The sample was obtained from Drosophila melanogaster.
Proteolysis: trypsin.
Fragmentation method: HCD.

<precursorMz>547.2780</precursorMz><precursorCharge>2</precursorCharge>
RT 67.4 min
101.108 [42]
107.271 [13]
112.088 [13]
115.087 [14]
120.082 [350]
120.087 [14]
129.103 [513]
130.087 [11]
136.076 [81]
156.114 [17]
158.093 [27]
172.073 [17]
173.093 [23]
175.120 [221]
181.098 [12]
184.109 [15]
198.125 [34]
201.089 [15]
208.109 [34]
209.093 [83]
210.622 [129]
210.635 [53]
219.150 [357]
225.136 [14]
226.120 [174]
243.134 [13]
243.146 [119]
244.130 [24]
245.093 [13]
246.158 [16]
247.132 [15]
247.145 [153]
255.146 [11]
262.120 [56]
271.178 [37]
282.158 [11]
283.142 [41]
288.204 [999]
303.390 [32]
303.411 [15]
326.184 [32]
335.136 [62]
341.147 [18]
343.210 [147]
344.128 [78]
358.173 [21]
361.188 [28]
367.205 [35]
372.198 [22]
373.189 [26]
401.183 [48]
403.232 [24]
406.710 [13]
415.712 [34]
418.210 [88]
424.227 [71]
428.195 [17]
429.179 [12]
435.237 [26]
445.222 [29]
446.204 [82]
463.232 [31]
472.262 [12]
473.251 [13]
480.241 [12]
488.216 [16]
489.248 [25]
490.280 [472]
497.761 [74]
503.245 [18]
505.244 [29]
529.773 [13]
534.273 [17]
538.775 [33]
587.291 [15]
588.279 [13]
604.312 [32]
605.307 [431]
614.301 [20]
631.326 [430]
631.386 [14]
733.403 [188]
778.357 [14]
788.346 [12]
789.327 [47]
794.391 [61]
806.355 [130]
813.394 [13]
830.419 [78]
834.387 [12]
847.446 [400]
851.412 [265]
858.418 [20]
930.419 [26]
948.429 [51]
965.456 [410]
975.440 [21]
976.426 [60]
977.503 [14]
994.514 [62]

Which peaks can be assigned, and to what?
y1	175.120
y2	288.204
y3	403.232
y4	534.273
y5	631.326
y6	794.391
y7	851.412
y8	965.456
b2	243.146
b4	463.232
b7	806.355
y1-17	158.093
y2-17	271.178
y5-17	614.301
y7-17	834.387
y8-17	948.429
b2-18	225.136
b2-17	226.120
b3-18	282.158
b3-17	283.142
b4-18	445.222
b4-17	446.204
b7-18	788.346
b7-17	789.327
a1	101.108
a4	435.237
a7	778.357
internal NG	172.073
internal NGY	335.136
internal PMD	344.128
Imm-R-17	112.088
Imm-Y	136.076

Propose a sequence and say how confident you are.
KNGYPMDIR [secure]
Probably co-isolated: VFNKDFPAR/2 at m/z 547.30, with y2 246.158, b2 247.145, y3 343.210, b3 361.188, y4 490.280, b5 604.312, y5 605.307, y6 733.403, y7 847.446, y8 994.514